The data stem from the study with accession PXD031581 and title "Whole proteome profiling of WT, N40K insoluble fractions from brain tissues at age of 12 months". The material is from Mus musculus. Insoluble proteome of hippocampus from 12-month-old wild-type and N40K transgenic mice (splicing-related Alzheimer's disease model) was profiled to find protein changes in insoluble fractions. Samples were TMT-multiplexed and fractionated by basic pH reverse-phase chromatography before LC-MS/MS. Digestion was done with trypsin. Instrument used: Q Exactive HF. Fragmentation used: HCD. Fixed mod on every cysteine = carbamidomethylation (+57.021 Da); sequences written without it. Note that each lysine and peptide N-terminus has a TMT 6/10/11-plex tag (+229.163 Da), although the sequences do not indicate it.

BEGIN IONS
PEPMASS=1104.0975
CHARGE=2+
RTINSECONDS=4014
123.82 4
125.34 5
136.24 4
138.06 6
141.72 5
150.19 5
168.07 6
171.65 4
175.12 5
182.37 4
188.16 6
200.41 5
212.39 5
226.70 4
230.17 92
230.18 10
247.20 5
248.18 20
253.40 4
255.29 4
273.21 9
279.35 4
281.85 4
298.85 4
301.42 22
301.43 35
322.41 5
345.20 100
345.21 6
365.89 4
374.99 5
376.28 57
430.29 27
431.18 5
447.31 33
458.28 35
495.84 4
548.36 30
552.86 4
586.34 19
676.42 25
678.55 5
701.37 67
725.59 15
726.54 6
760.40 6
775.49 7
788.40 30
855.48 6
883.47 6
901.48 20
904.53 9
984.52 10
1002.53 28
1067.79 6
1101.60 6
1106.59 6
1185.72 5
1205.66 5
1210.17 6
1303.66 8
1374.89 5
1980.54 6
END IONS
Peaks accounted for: 230.17 cleaved tag; 345.20 b_1; 376.28 y_1; 430.29 a_2; 431.18 VSN(deam)E internal; 447.31 y_2; 458.28 b_2; 548.36 y_3; 586.34 b_3; 676.42 y_4; 701.37 b_4; 760.40 a_5; 775.49 y_5; 788.40 b_5; 883.47 b_6-18; 901.48 b_6; 904.53 y_6; 984.52 b_7-18; 1002.53 b_7; 1101.60 b_8; 1106.59 y_8; 1205.66 y_9; 1303.66 b_10
Ranking:
  DIQDSLTVSN(deam)EVQTAK (98%)
Mods: deamidation on N10
Backbone bonds with an ion: 14 of 15
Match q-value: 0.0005
Taxon: Mus musculus
Observed mass: 2206.180 Da